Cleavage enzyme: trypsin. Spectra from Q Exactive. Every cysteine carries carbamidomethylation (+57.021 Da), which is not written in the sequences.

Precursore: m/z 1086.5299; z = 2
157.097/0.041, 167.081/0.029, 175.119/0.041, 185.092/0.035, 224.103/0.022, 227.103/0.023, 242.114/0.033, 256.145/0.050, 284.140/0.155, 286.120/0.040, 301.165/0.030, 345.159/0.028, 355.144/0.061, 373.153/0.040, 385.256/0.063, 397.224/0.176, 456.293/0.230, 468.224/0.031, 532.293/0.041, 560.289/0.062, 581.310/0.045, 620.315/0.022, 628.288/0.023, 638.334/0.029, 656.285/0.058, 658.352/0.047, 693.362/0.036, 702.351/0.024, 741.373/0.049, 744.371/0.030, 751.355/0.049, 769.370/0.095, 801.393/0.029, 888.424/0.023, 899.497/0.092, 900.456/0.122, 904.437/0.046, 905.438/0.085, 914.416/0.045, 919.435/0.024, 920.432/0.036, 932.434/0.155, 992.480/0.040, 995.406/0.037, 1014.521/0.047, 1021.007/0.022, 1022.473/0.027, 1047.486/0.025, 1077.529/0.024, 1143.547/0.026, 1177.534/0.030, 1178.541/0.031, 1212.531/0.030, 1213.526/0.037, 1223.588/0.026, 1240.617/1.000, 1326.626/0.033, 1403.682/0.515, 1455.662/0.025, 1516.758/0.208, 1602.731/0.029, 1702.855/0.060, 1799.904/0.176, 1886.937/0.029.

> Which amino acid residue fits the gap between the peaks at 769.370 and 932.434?
Gap 163.064: tyrosine (Y), residue mass 163.063.

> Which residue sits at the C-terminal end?
It is arginine (R).

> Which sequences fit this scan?
MGPSPWLYPEDQLSDAPLR
Confidence in the match: high, 90%
Close rivals: none found

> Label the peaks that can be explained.
ion	m/z
internal PS-CO	157.097
internal PS-H2O	167.081
y(1)	175.119
internal PS	185.092
internal GPS-H2O	224.103
internal PE	227.103
internal GPS	242.114
internal PW-CO	256.145
internal PW	284.140
b(3)	286.120
a(4)	345.159
b(4)-H2O	355.144
b(4)	373.153
y(3)	385.256
internal PWL	397.224
y(4)	456.293
internal PSPW	468.224
internal PWLY	560.289
internal PSPWL	581.310
a(6)	628.288
b(6)	656.285
y(6)	658.352
y(12)^2	702.351
a(7)	741.373
internal PSPWLY	744.371
b(7)-H2O	751.355
b(7)	769.370
y(8)	899.497
y(15)^2	900.456
a(8)	904.437
b(8)-H2O	914.416
b(8)	932.434
y(17)^2	992.480
y(9)	1014.521
y(18)^2	1021.007
parent-H2O^2	1077.529
y(10)	1143.547
y(11)-NH3	1223.588
y(11)	1240.617
y(12)	1403.682
y(13)	1516.758
y(14)	1702.855
y(15)	1799.904
y(16)	1886.937

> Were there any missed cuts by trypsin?
No.

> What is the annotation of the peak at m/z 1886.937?
m/z 1886.937 is y(16): the last 16 residues (SPWLYPEDQLSDAPLR), charge 1+.

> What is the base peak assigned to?
The identity of the m/z 1240.617 peak is y(11): the last 11 residues (PEDQLSDAPLR), charge 1+.